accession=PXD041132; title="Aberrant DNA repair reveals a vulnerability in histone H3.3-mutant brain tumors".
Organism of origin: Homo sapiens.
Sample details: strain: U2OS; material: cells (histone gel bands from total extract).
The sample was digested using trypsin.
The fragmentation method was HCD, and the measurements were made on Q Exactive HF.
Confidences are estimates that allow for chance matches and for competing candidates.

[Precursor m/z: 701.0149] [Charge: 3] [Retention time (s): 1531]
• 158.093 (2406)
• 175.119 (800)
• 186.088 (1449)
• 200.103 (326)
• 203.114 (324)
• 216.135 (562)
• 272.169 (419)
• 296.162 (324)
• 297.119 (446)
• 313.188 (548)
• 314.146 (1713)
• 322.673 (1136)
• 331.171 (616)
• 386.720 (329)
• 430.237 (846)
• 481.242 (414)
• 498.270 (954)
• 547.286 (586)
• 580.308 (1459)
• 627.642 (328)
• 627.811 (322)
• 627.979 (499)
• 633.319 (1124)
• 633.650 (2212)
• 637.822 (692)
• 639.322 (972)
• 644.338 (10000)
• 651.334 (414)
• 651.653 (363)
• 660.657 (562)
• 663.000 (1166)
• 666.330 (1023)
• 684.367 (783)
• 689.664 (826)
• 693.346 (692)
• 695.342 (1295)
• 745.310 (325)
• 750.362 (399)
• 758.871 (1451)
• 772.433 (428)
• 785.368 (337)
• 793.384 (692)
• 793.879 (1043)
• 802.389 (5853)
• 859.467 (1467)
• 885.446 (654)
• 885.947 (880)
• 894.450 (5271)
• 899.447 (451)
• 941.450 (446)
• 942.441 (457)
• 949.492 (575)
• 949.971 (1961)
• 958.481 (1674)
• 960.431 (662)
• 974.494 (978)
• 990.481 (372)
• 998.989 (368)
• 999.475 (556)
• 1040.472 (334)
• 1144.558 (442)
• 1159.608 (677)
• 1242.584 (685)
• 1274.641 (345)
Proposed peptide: NAQK(+57.02)SNQNGKDSKPSSTPR, 60% or NAQKSNQNGK(+57.02)DSKPSSTPR, 10%
Precursor neutral mass: 2100.023 Da
Annotated peaks (top candidate): y6 = 644.338, y16++ = 894.450, a2 = 158.093, y17-NH3++ = 949.971, b3 = 314.146, y17++ = 958.481, y8 = 859.467, y11++ = 580.308, b2 = 186.088, precursor-NH3+++ = 695.342, y18+++ = 663.000, y6++ = 322.673, y15-NH3++ M+1 = 793.879, y9 = 974.494, y17+++ = 639.322, y16-NH3++ = 885.947, y8++ = 430.237, y1 = 175.119, y15-NH3++ = 793.384, b11 = 1242.584, y11 = 1159.608, y16-H2O++ = 885.446, y5 = 547.286, int SK = 216.135, int SKP = 313.188, b8 = 942.441, b3-NH3 = 297.119, y7 = 772.433, y2 = 272.169, y7++ = 386.720, int AQ = 200.103